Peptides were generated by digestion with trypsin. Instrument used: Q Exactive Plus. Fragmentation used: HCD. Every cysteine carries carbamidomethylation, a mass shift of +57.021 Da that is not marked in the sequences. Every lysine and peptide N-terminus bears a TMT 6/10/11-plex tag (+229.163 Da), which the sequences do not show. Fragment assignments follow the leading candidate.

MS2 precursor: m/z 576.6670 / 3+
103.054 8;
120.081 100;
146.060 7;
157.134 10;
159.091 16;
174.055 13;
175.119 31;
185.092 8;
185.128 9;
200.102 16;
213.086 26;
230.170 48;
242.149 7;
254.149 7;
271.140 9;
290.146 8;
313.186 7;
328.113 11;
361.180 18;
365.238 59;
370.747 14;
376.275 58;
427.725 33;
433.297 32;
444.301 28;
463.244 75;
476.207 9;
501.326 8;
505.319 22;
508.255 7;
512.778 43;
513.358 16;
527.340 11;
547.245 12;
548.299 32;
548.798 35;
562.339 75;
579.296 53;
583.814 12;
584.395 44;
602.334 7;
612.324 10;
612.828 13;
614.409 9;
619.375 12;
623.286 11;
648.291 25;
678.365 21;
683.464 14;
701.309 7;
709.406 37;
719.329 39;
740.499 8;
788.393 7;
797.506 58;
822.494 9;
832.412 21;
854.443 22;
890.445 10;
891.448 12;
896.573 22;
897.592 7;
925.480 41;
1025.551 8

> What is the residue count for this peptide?
Its length is 16 residues.

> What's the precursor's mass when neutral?
It comes to 1726.979 Da, via (m/z − 1.00728) × 3.

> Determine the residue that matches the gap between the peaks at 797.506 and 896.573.
The spacing of 99.067 matches valine (V), whose residue mass is 99.068.

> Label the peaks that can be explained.
175.119 -> y1, 290.146 -> y2, 361.180 -> y3, 476.207 -> y4, 547.245 -> y5, 648.291 -> y6, 719.329 -> y7, 832.412 -> y8, 513.358 -> b3, 584.395 -> b4, 683.464 -> b5, 797.506 -> b7, 896.573 -> b8, 242.149 -> int. AAV, 313.186 -> int. VGGV, 230.170 -> intact tag

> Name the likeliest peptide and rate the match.
VLAAVGGVIATADADR
Confidence: near certain, 99%

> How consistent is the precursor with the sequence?
The m/z calculates to 576.6666, so the error is +0.7 ppm.

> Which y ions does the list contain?
y1, y2, y3, y4, y5, y6, y7 and y8.

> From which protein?
propionyl-CoA carboxylase (D0Y83_09495, A0A5P6NBS2), residues 479 to 494.